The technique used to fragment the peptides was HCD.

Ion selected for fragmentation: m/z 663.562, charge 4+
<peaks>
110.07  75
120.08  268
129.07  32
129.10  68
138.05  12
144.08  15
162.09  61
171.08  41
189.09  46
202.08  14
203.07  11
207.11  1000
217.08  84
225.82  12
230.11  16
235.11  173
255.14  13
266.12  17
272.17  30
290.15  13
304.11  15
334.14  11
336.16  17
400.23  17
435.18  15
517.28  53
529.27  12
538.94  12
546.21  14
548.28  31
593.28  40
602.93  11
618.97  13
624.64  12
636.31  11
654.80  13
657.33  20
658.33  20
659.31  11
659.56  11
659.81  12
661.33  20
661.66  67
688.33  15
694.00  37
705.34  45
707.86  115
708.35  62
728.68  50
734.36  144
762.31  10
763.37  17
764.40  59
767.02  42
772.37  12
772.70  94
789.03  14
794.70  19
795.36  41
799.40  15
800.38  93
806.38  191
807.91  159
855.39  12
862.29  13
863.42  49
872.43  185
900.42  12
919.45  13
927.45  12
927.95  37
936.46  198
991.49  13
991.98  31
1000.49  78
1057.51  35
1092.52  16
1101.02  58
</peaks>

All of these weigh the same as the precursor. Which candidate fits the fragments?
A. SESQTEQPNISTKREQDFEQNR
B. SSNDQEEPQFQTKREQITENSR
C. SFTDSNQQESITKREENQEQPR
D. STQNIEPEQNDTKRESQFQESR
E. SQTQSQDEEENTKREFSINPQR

Answer: C
Tally of matched b and y ions: 3 for A, 1 for B, 23 for C, 2 for D and 2 for E.

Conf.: firm, 99%
Assigned peaks:
272.17 → y2+
400.23 → y3+
529.27 → y4+
657.33 → y5+
900.42 → y7+
593.28 → y9++
707.86 → y11++
764.40 → y12++
807.91 → y13++
538.94 → y13+++
872.43 → y14++
936.46 → y15++
624.64 → y15+++
1000.49 → y16++
1057.51 → y17++
705.34 → y17+++
1101.02 → y18++
734.36 → y18+++
772.70 → y19+++
806.38 → y20+++
855.39 → y21+++
235.11 → b2+
336.16 → b3+
255.14 → y2-NH3+
799.40 → y13-NH3++
863.42 → y14-H2O++
927.45 → y15-H2O++
927.95 → y15-NH3++
991.49 → y16-H2O++
991.98 → y16-NH3++
1092.52 → y18-NH3++
762.31 → b7-H2O+
207.11 → a2+
659.31 → parent-NH3++++
189.09 → internal TD-CO
202.08 → internal SN
203.07 → internal DS
217.08 → internal TD
304.11 → internal TDS
120.08 → immonium F
659.56 → parent-NH3++++ 13C
659.81 → parent-NH3++++ 13C2